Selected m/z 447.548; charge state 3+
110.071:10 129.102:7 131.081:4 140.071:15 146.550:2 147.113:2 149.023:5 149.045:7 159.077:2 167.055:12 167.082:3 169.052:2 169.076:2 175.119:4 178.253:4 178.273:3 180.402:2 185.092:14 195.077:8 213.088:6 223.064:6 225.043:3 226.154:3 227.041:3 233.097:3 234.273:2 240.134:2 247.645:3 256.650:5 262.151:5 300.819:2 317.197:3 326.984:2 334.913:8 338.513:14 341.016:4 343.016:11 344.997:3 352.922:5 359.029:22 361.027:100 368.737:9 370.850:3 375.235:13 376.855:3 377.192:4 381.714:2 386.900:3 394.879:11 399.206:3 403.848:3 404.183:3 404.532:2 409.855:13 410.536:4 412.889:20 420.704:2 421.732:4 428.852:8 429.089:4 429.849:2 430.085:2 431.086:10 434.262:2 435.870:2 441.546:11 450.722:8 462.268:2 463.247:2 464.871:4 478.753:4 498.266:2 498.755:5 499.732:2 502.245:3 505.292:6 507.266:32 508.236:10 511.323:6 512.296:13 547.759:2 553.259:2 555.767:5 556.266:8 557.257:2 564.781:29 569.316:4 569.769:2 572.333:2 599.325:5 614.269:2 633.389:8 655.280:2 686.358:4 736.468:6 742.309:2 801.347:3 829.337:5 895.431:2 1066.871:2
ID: [Gln->pyro-Glu]-QTDGNRSSHSRL (99%)
Mods: cyclisation to pyroglutamate on the N-terminus
Monoisotopic mass: 1339.6229 Da
Explained intensity: 33%
Backbone bonds with an ion: 9 of 11
Species: Homo sapiens
Stretches of unproven order: S10-L12
What each peak is:
y3 375.235
y4 512.296
y4 2+ 256.650
y5 599.325
y6 686.358
y7 2+ 421.732
y8 2+ 478.753
y9 2+ 507.266
y9 3+ 338.513
y10 2+ 564.781
y10 3+ 376.855
y11 3+ 410.536
b2 213.088
b6 655.280
b7 742.309
b8 829.337
y4-H2O 2+ 247.645
y9-H2O 2+ 498.266
y9-NH3 2+ 498.755
y10-H2O 2+ 555.767
y10-NH3 2+ 556.266
b2-H2O 195.077
a2 185.092
a8 801.347
parent-H2O 3+ 441.546
H immonium 110.071
y10 3+ iso1 377.192

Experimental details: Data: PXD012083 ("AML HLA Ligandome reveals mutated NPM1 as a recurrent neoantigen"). Sample source (organism): Homo sapiens. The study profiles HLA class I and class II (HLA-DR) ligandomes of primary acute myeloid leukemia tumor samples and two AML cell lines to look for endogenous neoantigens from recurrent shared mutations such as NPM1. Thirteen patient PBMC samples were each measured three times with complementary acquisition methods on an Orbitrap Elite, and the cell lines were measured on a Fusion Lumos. Experimental condition: clinical group: acute myeloid leukemia; extract: HLA-bound peptides (immunoprecipitation). The experiment did not involve protease digestion of the sample. Ions fragmented via HCD.